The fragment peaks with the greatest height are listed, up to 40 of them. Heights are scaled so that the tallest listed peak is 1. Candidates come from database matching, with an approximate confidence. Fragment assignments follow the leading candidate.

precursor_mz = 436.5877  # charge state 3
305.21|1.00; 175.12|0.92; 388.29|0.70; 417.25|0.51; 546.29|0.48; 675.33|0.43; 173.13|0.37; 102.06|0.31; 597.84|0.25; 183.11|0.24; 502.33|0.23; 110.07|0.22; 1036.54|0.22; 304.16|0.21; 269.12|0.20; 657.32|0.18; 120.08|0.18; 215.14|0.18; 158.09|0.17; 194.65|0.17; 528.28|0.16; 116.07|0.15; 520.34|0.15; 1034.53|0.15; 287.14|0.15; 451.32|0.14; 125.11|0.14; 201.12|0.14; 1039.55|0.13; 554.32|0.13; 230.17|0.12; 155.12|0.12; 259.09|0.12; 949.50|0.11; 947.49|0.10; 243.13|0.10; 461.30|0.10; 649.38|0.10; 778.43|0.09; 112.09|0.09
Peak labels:
mz,ion
305.21,tag ion
175.12,y1
417.25,y3
546.29,y4
675.33,y5
173.13,a2
102.06,immonium E
597.84,y7^2
183.11,b2-18
502.33,SK[+304.2071]-18 internal
304.16,y2
657.32,y5-18
215.14,EI-28 internal
158.09,y1-17
528.28,y4-18
520.34,SK[+304.2071] internal
287.14,y2-17
201.12,b2
554.32,y6^2
259.09,EE internal
243.13,EI internal
649.38,SK[+304.2071]E internal
778.43,SK[+304.2071]EE internal
112.09,immonium R-17
Best candidate: LSK[+304.2071]EEIER
P(correct): 0.99
PTMs: a TMTpro tag on K3 | Chemical formula: C50[13C]7H99N13[15N]2O19 | Precursor mass error: -0.3 ppm | Explained intensity: 69% | Bond coverage: 7 of 7 | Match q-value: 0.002 | Order not shown by the fragments: none

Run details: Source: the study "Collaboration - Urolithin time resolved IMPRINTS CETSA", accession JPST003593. Species of origin: Homo sapiens. Time-resolved IMPRINTS-CETSA was used to profile changes in protein thermal stability and abundance in HEK293 cells treated with urolithin. Cells from three biological replicates treated with DMSO or urolithin for 30 min, 2 h, 6 h and 12 h were heated and multiplexed with TMT16 labels, and each multiplex was fractionated before LC-MS. Sample details: strain: HEK293; material: cells; fraction: 2. For digestion, trypsin was used. The spectra come from Q Exactive, and fragmentation was by HCD.